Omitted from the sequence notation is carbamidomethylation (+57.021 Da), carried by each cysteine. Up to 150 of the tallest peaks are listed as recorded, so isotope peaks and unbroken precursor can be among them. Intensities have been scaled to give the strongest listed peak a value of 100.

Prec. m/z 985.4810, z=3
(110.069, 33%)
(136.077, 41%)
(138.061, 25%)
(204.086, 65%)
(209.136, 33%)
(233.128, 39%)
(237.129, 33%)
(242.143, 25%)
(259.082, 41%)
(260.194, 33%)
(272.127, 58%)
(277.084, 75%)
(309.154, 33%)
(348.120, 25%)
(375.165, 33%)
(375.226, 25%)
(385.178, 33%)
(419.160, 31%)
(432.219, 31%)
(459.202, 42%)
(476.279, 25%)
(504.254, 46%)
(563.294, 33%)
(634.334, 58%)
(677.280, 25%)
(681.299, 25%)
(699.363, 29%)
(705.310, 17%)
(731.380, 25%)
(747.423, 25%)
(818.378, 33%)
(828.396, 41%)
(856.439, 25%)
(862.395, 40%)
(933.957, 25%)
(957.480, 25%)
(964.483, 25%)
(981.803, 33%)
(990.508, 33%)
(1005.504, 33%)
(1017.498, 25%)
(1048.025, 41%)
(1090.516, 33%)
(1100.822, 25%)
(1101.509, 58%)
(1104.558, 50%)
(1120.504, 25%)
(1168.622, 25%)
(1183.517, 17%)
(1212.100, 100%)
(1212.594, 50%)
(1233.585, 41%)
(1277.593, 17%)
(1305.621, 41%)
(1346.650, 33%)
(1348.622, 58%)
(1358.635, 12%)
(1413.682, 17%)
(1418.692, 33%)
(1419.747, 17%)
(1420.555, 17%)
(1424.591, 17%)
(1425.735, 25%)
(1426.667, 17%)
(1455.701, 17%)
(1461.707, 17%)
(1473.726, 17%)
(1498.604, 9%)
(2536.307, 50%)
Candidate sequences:
1. AAEM[Oxidation]LSQLDLFSRNEDLEEIASTDLK | confident, 99%
Theoretical neutral mass: 2953.4226 Da
Matched intensity: 33%
Backbone bonds with an ion: 14 of 25
Neutral mass: 2953.421 Da
Order not fixed by the main ion series: A1-E3, S6-Q7, F11-L17, L25-K26
Annotated peaks: y2 = 260.19, y3 = 375.23, y4 = 476.28, y5 = 563.29, y6 = 634.33, y7 = 747.42, y9 = 1005.50, y16^2 = 933.96, y17^2 = 990.51, y18^2 = 1048.03, y19^2 = 1104.56, y21^2 = 1212.10, y22 = 2536.31, b3 = 272.13, b4 = 419.16, b12-NH3 = 1305.62, b13-NH3 = 1461.71, internal AEM[Oxidation] = 348.12, y21^2 iso1 = 1212.59

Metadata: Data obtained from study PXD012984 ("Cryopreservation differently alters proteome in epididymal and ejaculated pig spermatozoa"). This one is from Sus scrofa domesticus. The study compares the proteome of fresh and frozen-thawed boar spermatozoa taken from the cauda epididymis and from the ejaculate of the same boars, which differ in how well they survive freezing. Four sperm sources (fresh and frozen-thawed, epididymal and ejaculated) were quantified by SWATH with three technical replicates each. Experimental condition: material: spermatozoa. Protein digestion was performed with trypsin. Measured on TripleTOF 5600.